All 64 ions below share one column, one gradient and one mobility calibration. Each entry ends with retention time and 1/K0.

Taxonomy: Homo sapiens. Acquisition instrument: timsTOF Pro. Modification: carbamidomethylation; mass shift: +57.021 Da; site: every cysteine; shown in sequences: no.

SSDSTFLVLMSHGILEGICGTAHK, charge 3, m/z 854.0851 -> 1/K0 1.099, RT 91.9 min
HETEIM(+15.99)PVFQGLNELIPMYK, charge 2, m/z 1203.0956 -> 1/K0 1.296, RT 91.9 min
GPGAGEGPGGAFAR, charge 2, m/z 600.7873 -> 1/K0 0.901, RT 30.5 min
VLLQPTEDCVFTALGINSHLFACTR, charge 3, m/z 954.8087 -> 1/K0 1.163, RT 96.7 min
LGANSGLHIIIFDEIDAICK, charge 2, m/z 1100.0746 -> 1/K0 1.255, RT 92.6 min
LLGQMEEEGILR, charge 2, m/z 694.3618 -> 1/K0 0.996, RT 61.2 min
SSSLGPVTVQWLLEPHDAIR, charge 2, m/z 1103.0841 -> 1/K0 1.336, RT 85.8 min
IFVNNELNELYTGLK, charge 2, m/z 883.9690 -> 1/K0 1.129, RT 81.3 min
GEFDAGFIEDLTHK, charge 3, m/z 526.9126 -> 1/K0 0.835, RT 72.5 min
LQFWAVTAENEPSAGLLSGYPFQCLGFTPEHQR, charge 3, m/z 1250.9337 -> 1/K0 1.142, RT 102.2 min
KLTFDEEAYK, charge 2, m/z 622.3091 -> 1/K0 0.967, RT 36.0 min
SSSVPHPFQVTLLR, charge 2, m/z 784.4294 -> 1/K0 1.074, RT 59.6 min
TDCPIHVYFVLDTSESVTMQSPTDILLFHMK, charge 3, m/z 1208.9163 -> 1/K0 1.168, RT 101.8 min
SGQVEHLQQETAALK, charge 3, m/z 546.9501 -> 1/K0 0.823, RT 35.8 min
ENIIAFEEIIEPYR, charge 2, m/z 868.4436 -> 1/K0 1.104, RT 90.3 min
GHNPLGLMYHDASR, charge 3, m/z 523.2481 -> 1/K0 0.839, RT 37.4 min
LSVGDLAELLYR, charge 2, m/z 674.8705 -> 1/K0 0.983, RT 97.0 min
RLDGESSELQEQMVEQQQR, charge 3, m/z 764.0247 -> 1/K0 0.906, RT 42.0 min
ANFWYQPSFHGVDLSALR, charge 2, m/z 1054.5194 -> 1/K0 1.218, RT 82.3 min
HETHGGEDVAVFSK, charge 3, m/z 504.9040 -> 1/K0 0.810, RT 24.4 min
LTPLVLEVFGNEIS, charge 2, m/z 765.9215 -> 1/K0 1.044, RT 107.0 min
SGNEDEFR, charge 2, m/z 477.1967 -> 1/K0 0.818, RT 16.3 min
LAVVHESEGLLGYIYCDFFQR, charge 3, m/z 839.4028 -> 1/K0 0.960, RT 102.9 min
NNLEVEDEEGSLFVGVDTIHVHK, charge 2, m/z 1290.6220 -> 1/K0 1.344, RT 67.3 min
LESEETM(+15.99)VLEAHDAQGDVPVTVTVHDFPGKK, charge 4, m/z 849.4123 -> 1/K0 1.074, RT 58.3 min
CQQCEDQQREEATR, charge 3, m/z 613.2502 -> 1/K0 0.871, RT 10.9 min
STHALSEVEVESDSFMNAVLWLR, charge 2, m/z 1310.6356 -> 1/K0 1.354, RT 101.2 min
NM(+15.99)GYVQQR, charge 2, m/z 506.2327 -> 1/K0 0.843, RT 11.5 min
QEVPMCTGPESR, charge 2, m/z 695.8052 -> 1/K0 0.950, RT 31.7 min
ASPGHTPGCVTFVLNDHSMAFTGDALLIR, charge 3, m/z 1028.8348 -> 1/K0 1.082, RT 81.7 min
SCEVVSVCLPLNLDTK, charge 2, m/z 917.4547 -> 1/K0 1.137, RT 78.7 min
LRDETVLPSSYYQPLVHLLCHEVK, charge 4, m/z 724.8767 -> 1/K0 0.991, RT 80.9 min
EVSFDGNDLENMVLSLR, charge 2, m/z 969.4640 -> 1/K0 1.162, RT 98.4 min
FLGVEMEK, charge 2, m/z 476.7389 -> 1/K0 0.837, RT 48.3 min
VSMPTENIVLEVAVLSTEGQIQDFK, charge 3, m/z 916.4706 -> 1/K0 1.124, RT 107.6 min
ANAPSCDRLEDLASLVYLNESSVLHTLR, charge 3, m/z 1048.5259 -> 1/K0 1.224, RT 99.0 min
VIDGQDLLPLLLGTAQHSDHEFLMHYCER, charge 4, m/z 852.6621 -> 1/K0 1.065, RT 95.3 min
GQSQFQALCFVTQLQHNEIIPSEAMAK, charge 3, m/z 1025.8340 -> 1/K0 1.087, RT 90.7 min
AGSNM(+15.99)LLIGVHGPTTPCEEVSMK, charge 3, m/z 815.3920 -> 1/K0 0.950, RT 57.9 min
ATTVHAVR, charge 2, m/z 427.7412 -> 1/K0 0.798, RT 0.2 min
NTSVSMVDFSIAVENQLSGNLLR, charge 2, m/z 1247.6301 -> 1/K0 1.315, RT 104.7 min
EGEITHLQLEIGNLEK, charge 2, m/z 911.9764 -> 1/K0 1.138, RT 66.9 min
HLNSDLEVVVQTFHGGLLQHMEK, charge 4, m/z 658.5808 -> 1/K0 0.935, RT 77.4 min
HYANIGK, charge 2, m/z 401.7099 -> 1/K0 0.810, RT 2.1 min
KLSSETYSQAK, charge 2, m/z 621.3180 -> 1/K0 0.921, RT 13.9 min
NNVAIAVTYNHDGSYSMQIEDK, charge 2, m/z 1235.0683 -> 1/K0 1.341, RT 58.1 min
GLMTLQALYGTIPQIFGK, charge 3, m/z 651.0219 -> 1/K0 0.946, RT 106.0 min
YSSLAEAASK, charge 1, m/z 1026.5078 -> 1/K0 1.036, RT 24.9 min
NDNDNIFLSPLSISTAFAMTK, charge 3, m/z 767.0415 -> 1/K0 1.032, RT 104.8 min
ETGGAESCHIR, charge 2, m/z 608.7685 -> 1/K0 0.902, RT 10.6 min
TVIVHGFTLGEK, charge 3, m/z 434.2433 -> 1/K0 0.837, RT 48.1 min
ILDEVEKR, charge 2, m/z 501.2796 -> 1/K0 0.865, RT 25.2 min
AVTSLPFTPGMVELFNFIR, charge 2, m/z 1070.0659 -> 1/K0 1.258, RT 110.4 min
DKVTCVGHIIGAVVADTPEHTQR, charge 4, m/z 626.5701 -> 1/K0 0.938, RT 57.6 min
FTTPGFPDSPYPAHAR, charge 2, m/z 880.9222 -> 1/K0 1.109, RT 52.8 min
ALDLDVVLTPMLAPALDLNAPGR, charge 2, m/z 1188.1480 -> 1/K0 1.297, RT 108.3 min
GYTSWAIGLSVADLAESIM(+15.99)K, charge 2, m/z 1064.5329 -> 1/K0 1.244, RT 102.8 min
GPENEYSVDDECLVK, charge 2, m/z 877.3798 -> 1/K0 1.092, RT 48.6 min
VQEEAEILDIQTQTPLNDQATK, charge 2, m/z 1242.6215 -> 1/K0 1.304, RT 69.3 min
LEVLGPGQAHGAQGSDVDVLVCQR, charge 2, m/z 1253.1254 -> 1/K0 1.307, RT 59.1 min
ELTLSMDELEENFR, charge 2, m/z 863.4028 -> 1/K0 1.118, RT 78.5 min
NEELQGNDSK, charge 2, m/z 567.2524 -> 1/K0 0.875, RT 5.0 min
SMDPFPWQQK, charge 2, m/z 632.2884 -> 1/K0 0.924, RT 60.8 min
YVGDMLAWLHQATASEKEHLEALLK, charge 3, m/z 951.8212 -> 1/K0 1.121, RT 98.3 min